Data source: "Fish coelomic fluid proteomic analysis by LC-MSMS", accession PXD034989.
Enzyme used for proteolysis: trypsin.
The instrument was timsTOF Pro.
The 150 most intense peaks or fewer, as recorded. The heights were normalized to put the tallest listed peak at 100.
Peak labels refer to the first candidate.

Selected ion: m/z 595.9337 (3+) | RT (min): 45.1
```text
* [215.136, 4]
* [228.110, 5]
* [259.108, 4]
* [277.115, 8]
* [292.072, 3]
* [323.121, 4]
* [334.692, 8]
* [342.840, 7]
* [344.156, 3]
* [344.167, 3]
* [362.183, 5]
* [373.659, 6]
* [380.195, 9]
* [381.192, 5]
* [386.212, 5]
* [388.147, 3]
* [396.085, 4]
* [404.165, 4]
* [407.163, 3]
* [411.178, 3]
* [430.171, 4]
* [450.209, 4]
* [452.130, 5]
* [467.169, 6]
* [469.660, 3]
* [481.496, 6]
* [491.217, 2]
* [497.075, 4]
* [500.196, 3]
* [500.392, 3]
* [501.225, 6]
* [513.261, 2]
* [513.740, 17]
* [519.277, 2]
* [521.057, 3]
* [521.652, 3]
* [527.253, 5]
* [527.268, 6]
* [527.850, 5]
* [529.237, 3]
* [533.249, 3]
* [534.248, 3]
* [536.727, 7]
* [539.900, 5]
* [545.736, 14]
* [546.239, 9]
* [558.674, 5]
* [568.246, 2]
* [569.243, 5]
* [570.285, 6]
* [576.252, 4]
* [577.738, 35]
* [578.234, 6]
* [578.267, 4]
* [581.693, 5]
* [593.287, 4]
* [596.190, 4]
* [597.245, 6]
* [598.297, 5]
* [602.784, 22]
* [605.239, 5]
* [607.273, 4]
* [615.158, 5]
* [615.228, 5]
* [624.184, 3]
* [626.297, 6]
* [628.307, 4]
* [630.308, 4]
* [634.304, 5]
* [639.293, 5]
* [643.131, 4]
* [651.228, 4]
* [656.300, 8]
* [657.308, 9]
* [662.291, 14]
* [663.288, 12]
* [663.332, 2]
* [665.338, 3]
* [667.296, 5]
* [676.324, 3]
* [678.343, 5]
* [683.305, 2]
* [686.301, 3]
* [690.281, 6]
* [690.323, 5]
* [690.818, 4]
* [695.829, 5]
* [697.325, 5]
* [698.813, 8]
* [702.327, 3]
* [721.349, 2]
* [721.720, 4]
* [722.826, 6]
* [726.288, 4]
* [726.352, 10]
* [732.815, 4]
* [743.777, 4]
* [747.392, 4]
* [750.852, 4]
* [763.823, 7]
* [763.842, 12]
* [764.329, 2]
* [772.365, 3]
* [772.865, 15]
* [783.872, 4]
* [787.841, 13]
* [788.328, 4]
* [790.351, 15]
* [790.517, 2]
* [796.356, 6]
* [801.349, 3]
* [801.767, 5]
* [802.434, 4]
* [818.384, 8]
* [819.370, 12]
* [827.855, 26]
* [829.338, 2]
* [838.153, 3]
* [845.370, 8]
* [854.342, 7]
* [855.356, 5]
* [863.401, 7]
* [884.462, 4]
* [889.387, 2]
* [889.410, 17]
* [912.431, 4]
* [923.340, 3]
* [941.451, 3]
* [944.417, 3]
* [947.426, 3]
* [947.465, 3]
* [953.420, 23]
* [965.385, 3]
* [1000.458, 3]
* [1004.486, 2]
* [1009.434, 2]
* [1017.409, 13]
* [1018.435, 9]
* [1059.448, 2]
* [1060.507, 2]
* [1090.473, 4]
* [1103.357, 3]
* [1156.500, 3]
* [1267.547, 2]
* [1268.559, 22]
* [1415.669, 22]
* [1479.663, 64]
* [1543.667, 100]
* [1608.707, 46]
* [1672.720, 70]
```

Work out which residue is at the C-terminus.
It is arginine (R).

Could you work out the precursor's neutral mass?
1784.779 Da [(m/z − 1.00728) × 3].

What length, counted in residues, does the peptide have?
13 residues.

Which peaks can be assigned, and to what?
y3 at 450.209 | y5 at 726.288 | y6 at 854.342 | y7 at 1017.409 | y8++ at 577.738 | y9 at 1267.547 | y10++ at 698.813 | y11 at 1543.667 | y12 at 1672.720 | b8 at 1060.507 | y3-CH4SO at 386.212 | y4-CH4SO at 533.249 | y5-CH4SO at 662.291 | y6-CH4SO at 790.351 | y7-H2O++ at 500.196 | y8-CH4SO at 1090.473 | y8-CH4SO++ at 545.736 | y10-NH3++ at 690.281 | y11-CH4SO at 1479.663 | y11-NH3++ at 763.823 | y12-CH4SO at 1608.707 | y12-H2O++ at 827.855 | b4-H2O at 501.225 | a2 at 215.136 | int ELH-H2O at 362.183 | int ELH at 380.195 | y8-CH4SO++ M+1 at 546.239 | y11-NH3++ M+1 at 764.329

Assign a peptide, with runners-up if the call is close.
IEFELHYQEM[+15.9949]M[+15.9949]QR, 0.95

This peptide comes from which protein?
Inter-alpha-trypsin inhibitor heavy chain 2 (A0A8C7SDB3, Oncorhynchus mykiss), residues 168 to 180 (other genes whose proteins hold it: 14).

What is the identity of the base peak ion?
m/z 1543.667 = y11; the last 11 residues (FELHYQEMMQR), charge 1+.

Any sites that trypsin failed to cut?
There are none.

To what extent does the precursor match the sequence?
The mass error is -3.9 ppm, as the calculated m/z is 595.9360.